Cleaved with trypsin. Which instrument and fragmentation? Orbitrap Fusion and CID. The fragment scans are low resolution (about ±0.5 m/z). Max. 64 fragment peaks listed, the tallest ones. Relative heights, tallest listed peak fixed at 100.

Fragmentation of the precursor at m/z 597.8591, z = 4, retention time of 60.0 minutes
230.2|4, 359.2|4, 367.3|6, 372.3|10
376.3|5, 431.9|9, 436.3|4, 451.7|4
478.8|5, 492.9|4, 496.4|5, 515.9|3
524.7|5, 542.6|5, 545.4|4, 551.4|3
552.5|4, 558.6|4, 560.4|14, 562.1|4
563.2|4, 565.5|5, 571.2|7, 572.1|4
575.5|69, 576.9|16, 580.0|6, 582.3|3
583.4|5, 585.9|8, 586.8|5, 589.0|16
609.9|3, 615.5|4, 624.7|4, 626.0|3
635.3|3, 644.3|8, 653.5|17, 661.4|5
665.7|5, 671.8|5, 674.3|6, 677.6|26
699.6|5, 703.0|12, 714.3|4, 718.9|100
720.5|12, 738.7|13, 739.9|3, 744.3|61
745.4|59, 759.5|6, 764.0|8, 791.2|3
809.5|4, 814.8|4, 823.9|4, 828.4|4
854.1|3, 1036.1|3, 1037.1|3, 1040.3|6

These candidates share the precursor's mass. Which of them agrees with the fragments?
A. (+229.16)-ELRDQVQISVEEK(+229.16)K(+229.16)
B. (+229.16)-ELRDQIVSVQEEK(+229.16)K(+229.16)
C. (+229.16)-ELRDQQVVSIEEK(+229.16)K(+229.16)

Candidate B, (+229.16)-ELRDQIVSVQEEK(+229.16)K(+229.16). b and y ions matched in the spectrum: 16 for A, 22 for B and 15 for C.

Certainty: confident
What each peak is: 376.3: y1, 431.9: y3(2+), 560.4: y5(2+), 653.5: y7(2+), 703.0: y8(2+), 759.5: y9(2+), 677.6: y13(3+), 372.3: b4(2+), 585.9: b8(2+), 699.6: b10(2+), 764.0: b11(2+), 576.9: b8-H2O(2+)